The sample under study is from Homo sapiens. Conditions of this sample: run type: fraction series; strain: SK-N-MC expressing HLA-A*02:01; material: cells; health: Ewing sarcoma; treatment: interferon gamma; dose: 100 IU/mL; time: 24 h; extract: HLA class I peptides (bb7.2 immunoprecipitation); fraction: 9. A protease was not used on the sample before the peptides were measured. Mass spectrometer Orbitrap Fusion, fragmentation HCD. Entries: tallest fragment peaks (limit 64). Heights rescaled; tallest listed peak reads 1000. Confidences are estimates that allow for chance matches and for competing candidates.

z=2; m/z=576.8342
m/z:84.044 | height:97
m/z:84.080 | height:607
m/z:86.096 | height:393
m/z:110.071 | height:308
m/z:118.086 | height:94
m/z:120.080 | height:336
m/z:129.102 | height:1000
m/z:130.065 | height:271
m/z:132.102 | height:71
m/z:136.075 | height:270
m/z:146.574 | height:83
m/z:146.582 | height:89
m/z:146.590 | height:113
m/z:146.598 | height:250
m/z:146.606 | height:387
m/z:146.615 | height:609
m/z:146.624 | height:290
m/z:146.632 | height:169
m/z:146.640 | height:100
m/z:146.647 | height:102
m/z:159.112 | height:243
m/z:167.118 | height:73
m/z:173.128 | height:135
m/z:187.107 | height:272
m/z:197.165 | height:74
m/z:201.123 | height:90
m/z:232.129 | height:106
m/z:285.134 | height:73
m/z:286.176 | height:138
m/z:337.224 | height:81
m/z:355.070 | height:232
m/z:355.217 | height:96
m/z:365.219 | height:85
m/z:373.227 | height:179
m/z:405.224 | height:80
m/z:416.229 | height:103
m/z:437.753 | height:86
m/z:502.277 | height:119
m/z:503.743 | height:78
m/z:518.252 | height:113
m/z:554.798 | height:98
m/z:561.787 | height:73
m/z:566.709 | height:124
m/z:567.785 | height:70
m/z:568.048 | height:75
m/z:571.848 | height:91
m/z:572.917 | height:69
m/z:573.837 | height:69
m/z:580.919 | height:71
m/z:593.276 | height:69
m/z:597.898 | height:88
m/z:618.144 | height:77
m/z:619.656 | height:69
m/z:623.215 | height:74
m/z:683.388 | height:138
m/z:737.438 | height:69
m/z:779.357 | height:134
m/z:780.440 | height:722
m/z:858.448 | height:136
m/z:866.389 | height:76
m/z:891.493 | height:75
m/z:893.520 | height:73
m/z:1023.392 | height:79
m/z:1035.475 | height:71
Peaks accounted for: y1 (132.102); y3 (416.229); y6 (683.388); y7 (780.440); y8 (893.520); b3 (373.227); b7 (737.438); b8^2 (437.753); b3-18 (355.217); b9-18^2 (502.277); IPPG internal (365.219); PGIH internal (405.224); Imm-K-17 (84.080); Imm-L/I (86.096); Imm-H (110.071); Imm-F (120.080)
Peptide candidates:
1. KMIPPGIHFL: confident
Modifications: none; Calculated mass: 1151.6525 Da; Explained intensity: 32%; Backbone bonds with an ion: 6 of 9; Measured neutral mass: 1151.654 Da